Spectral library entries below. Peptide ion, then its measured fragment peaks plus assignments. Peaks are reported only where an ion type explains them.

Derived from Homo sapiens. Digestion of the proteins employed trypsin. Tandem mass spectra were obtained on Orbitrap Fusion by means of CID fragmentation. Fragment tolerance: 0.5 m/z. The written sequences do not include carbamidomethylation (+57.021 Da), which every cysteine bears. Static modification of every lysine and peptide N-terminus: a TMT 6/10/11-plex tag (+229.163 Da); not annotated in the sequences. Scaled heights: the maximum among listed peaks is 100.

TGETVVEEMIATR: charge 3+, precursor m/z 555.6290
175.05 9 y1
258.12 4 y2-H2O
276.12 38 y2
329.18 15 y3-H2O
347.16 46 y3
408.71 30 b6 2+
442.23 15 y4-H2O
443.43 4 y4-H2O iso1
460.28 46 y4
461.16 17 y4 iso1
473.36 27 b7 2+
474.68 25 y8 2+
489.34 4 a3
537.54 59 b8 2+
549.62 17 parent-H2O 3+
591.31 28 y5
592.39 8 y5 iso1
603.41 42 b9 2+
618.31 8 b4
659.99 100 b10 2+
695.49 80 b11 2+
717.44 41 b5
718.39 10 b5 iso1
720.45 11 y6
721.41 4 y6 iso1
745.95 34 b12 2+
816.43 12 b6
849.43 16 y7
850.38 5 y7 iso1
945.43 5 b7
1074.59 9 b8
1075.62 4 b8 iso1
Assignment confidence: 98%

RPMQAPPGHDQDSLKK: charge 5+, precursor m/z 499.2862
367.33 13 y2 2+
376.23 8 y1
386.37 5 b1
407.43 11 b5 2+
439.66 52 b10 3+
467.37 65 y4 2+
525.07 46 y5 2+
533.01 100 b8 2+
584.60 20 y12 3+
589.06 34 y6 2+
601.32 17 b9 2+
646.54 61 y7 2+
658.80 8 b10 2+
Assignment confidence: 98%

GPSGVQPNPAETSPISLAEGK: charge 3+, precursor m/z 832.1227
376.20 53 y1
433.45 64 y2
562.31 67 y3
633.27 100 y4
755.55 45 b6
966.81 82 b18 2+
1031.59 34 b19 2+
1043.51 46 y8
1060.10 35 b20 2+
1130.69 17 y9
1451.76 15 b13
Assignment confidence: 99%

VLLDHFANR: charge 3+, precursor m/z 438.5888
289.14 2 y2
301.18 2 a1
322.68 25 y5 2+
329.26 3 b1
360.17 27 y3
361.14 4 y3 iso1
380.32 4 y6 2+
404.38 47 b5 2+
432.79 100 parent-H2O 3+
442.28 3 b2
477.92 8 b6 2+
504.34 16 b7-H2O 2+
507.29 37 y4
508.26 12 y4 iso1
513.37 3 b7 2+
555.45 5 b3
556.37 2 b3 iso1
644.36 3 y5
645.39 1 y5 iso1
670.45 34 b4
671.43 11 b4 iso1
Assignment confidence: 99%